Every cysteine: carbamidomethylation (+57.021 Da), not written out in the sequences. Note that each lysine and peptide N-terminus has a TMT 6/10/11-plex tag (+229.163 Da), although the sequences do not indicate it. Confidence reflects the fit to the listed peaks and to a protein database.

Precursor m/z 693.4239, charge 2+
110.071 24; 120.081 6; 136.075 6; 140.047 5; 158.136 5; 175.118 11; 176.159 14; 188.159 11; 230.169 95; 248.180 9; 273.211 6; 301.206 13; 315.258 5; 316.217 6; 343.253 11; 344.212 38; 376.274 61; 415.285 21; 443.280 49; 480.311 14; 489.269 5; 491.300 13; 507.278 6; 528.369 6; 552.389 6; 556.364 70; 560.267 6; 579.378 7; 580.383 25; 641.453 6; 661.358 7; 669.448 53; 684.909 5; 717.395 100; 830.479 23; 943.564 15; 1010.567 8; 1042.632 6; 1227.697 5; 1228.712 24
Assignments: y1 +K = 376.274, y2 +D = 491.300, y4 +PE = 717.395, y5 +L = 830.479, y6 +L = 943.564, y7 +V = 1042.632, b1 +N = 344.212, b2 +V = 443.280, b3 +L = 556.364, b4 +L = 669.448, b7 +PED = 1010.567, a1 = 316.217, a2 = 415.285, a3 = 528.369, a4 = 641.453, prec-17(2+) = 684.909, tag ion = 230.169
Best match: NVLLPEDK
Match probability: 99%
Modifications: only the fixed ones | Chemical formula: C57[13C]8H110N12[15N]2O18 | Mass error: +0.1 ppm | Explained intensity: 71% | Backbone bonds with an ion: 6 of 7 | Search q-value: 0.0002 | Organism: Nematostella vectensis | Residues the ladder does not order: P5-E6

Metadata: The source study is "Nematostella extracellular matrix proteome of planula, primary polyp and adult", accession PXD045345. The biological material was derived from Nematostella vectensis. Sample conditions: material: decellularized mesoglea (extracellular matrix). The digest was prepared with trypsin. Instrument used: Q Exactive.